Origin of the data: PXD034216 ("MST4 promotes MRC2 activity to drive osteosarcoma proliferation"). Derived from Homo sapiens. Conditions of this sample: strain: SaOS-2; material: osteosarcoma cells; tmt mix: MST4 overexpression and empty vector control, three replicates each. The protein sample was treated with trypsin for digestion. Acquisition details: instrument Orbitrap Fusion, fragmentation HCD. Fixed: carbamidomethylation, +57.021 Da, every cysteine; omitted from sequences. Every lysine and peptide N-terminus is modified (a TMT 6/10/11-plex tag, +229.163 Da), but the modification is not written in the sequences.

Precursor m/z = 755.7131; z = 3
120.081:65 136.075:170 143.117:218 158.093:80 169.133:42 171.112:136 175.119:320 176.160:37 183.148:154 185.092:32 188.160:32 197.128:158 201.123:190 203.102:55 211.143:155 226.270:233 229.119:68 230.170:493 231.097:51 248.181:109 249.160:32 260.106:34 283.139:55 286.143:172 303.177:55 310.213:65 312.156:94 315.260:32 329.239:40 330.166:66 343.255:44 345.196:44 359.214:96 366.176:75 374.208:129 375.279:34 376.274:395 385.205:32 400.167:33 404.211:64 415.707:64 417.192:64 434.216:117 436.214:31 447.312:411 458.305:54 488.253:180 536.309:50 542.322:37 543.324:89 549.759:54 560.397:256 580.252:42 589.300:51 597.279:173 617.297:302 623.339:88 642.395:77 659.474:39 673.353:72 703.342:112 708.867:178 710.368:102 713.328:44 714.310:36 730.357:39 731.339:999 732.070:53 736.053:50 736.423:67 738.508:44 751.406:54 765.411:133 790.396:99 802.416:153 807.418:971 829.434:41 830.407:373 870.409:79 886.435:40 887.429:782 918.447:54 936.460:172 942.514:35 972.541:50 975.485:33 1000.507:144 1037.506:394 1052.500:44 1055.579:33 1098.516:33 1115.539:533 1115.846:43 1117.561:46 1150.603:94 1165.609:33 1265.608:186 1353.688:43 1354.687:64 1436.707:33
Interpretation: EEENVGIDITEPLYMQR, 99%
Modified residues: only the fixed ones; Elemental formula: C95[13C]4H158N23[15N]O34S; Precursor error: -1.0 ppm; Backbone bonds with an ion: 16 of 16; Organism: Homo sapiens; Neutral mass: 2264.117 Da; Order taken from the database: none
Assigned peaks:
m/z 136.075: imm Y
m/z 143.117: GI-28 internal
m/z 158.093: y1-17
m/z 171.112: GI internal
m/z 175.119: y1
m/z 183.148: PL-28 internal
m/z 201.123: ID-28 internal
m/z 203.102: TE-28 internal
m/z 211.143: PL internal
m/z 229.119: ID internal
m/z 230.170: tag ion
m/z 231.097: TE internal
m/z 260.106: MQ internal
m/z 303.177: y2
m/z 312.156: DIT-18 internal
m/z 330.166: DIT internal
m/z 359.214: b1
m/z 374.208: PLY internal
m/z 385.205: VGID internal
m/z 404.211: y6^2+
m/z 417.192: y3-17
m/z 434.216: y3
m/z 488.253: b2
m/z 580.252: y4-17
m/z 589.300: a3
m/z 597.279: y4
m/z 617.297: b3
m/z 703.342: a4
m/z 710.368: y5
m/z 713.328: b4-18
m/z 714.310: b4-17
m/z 731.339: b4
m/z 790.396: y6-17
m/z 802.416: a5
m/z 807.418: y6
m/z 830.407: b5
m/z 870.409: b6-17
m/z 887.429: b6
m/z 918.447: y7-18
m/z 936.460: y7
m/z 1000.507: b7
m/z 1037.506: y8
m/z 1098.516: b8-17
m/z 1115.539: b8
m/z 1265.608: y10